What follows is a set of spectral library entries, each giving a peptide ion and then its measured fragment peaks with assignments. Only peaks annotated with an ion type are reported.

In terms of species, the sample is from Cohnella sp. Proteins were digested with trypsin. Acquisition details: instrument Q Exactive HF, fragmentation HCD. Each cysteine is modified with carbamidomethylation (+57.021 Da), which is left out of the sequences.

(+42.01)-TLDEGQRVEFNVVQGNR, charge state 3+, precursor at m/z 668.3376
116.071	15	a(1)
120.081	11	imm. F
229.155	52	a(2)
239.140	14	b(2)-H2O
257.149	9	b(2)
346.184	9	y(3)
372.178	7	b(3)
460.260	55	internal FNVV
474.242	24	y(4)
573.312	32	y(5)
650.340	11	y(11)-H2O++
672.383	8	y(6)
743.378	8	y(13)-NH3++
751.896	28	y(13)++
786.420	7	y(7)
816.417	29	y(14)++
865.418	14	y(15)-NH3++
873.930	100	y(15)++
930.464	7	y(16)++
Match probability: 85%

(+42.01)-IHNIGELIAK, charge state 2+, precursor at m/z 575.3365
102.056	24	imm. E
110.072	49	imm. H
128.107	42	a(1)
129.102	67	y(1)-H2O
130.087	27	y(1)-NH3
143.118	9	internal IG-CO
147.113	55	y(1)
171.113	13	internal IG
199.181	23	internal LI-CO
200.139	12	y(2)-H2O
201.123	10	y(2)-NH3
218.150	49	y(2)
227.175	8	internal LI
228.135	8	internal NI
252.109	10	internal HN
265.167	12	a(2)
275.150	44	b(2)-H2O
293.162	22	b(2)
331.234	13	y(3)
389.193	22	b(3)-H2O
407.205	12	b(3)
497.789	54	y(9)++
566.334	55	prec-H2O++
630.385	25	y(6)
688.339	17	b(6)-H2O
706.356	12	b(6)
743.467	24	y(7)
801.424	20	b(7)-H2O
819.438	9	b(7)
857.510	100	y(8)
Match probability: 90%